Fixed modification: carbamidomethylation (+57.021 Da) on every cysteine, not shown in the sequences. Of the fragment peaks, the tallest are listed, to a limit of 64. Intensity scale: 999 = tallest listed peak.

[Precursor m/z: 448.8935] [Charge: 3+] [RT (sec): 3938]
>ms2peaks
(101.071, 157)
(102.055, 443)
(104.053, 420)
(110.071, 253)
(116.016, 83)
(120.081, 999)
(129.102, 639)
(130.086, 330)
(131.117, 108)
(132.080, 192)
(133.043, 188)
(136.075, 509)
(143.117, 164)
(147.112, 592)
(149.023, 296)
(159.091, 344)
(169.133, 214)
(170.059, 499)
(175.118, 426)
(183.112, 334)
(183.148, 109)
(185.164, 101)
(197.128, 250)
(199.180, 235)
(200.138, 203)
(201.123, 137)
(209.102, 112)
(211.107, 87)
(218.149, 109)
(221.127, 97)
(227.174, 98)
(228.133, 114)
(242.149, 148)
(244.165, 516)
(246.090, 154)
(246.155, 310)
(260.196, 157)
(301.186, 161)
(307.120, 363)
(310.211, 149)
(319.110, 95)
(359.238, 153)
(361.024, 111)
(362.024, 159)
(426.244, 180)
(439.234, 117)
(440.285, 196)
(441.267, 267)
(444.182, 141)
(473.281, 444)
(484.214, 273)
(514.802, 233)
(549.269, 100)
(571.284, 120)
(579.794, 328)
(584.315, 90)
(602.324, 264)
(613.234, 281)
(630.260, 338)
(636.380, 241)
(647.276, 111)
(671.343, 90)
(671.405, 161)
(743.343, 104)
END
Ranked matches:
  WGRDDIENIAR | firm
Error: +0.3 ppm
Explained intensity: 27%
Cleavages seen: 7 of 10
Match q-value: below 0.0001
Protein match: SNF2 related chromatin remodeling ATPase 5 (SMARCA1, A0A671UXN3)
Organism: Sparus aurata
Neutral mass: 1343.659 Da
Residues whose order the peaks leave open: G2-D5
Annotation: 175.12 y1, 246.16 y2, 359.24 y3, 473.28 y4, 602.32 y5, 579.79 y10++, 630.26 b5, 743.34 b6, 584.32 y5-H2O, 571.28 y10-NH3++, 613.23 b5-NH3, 307.12 b5-NH3++, 444.18 internal GRDD, 102.06 imm(E), 159.09 imm(W)

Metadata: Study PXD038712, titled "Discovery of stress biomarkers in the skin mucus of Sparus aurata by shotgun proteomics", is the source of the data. Sample: Sparus aurata. The sample: material: skin mucus; treatment: hypoxia. Cleavage enzyme: trypsin. The peptides were measured on Q Exactive.